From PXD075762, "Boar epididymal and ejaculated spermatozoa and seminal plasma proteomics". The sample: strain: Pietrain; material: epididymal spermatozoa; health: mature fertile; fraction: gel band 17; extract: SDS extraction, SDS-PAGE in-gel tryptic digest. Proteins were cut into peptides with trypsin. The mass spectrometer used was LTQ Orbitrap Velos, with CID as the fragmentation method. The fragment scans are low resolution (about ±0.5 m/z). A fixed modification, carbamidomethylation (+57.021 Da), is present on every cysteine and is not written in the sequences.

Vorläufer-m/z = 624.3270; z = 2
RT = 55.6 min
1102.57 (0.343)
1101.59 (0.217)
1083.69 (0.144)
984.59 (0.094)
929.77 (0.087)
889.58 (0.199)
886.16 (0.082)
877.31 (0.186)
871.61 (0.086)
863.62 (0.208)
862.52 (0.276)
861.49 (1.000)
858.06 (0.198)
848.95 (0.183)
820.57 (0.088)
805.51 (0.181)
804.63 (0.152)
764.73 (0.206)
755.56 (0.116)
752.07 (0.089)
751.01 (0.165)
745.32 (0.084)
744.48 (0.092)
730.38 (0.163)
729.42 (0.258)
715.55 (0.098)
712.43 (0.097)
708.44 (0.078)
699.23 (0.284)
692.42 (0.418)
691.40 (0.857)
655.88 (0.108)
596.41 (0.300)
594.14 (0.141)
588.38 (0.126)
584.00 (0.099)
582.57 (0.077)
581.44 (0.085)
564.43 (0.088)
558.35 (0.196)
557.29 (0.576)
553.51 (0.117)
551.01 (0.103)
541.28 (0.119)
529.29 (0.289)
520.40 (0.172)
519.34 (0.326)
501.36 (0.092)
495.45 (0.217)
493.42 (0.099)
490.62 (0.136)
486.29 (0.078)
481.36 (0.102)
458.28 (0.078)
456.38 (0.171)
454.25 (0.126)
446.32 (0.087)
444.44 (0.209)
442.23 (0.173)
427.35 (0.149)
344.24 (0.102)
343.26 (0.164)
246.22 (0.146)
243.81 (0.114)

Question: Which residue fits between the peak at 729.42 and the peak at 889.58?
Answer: The spacing comes out at 160.16. That corresponds to cysteine (C) with carbamidomethylation, residue mass 160.03.

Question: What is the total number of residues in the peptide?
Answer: 11 residues.

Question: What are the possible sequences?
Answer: [-17.0265]-QFKGLGDCIVK - 99%

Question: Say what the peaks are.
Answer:
246.22	y2+
486.29	y9-H2O++
495.45	y9++
501.36	y4-H2O+
519.34	y4+
557.29	b5+
558.35	b5+ M+1
596.41	b6-H2O+
691.40	y6+
692.42	y6+ M+1
712.43	b7-NH3+
729.42	b7+
861.49	y8+
862.52	y8+ M+1
889.58	b8+
984.59	b9-H2O+
1101.59	b10+

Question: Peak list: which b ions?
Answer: b5, b7, b8 and b10.

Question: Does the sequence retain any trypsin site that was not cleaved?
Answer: The number of missed sites is 1: after K3.